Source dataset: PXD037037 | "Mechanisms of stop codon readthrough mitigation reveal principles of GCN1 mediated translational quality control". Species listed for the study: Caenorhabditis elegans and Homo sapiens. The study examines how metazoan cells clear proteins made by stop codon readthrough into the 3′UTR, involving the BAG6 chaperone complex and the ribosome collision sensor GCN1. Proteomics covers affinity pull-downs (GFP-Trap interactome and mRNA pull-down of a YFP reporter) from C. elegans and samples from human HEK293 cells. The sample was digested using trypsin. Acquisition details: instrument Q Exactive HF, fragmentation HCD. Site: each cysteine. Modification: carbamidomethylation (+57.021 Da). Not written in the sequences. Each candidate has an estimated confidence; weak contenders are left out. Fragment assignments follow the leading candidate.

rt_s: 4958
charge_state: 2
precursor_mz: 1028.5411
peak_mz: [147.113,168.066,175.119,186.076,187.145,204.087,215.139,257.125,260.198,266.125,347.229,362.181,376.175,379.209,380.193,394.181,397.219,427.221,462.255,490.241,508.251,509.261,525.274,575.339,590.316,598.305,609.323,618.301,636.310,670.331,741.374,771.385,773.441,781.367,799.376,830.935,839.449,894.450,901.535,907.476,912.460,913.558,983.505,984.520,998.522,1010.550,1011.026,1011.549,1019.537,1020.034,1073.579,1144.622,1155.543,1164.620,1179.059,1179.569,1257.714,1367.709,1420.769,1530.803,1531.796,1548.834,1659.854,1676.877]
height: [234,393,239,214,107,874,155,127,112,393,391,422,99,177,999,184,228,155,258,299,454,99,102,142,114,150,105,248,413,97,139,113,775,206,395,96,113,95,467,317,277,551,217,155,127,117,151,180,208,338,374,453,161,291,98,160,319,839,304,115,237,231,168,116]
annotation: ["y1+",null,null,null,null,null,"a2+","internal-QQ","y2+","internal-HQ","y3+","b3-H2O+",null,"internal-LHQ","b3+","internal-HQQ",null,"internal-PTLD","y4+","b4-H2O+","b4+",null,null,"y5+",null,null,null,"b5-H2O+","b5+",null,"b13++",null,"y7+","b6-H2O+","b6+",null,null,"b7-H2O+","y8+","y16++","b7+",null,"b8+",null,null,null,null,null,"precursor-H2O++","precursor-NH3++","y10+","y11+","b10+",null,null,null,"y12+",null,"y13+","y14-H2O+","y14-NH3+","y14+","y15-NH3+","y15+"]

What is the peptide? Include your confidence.
ELHQQYLAGDKPTLDSLK 0.99

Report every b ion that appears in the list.
b3, b4, b5, b6, b7, b8, b10 and b13.

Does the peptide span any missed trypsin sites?
No, none.

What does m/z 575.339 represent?
The identity of the m/z 575.339 peak is y5+: the last 5 residues (LDSLK), charge 1+.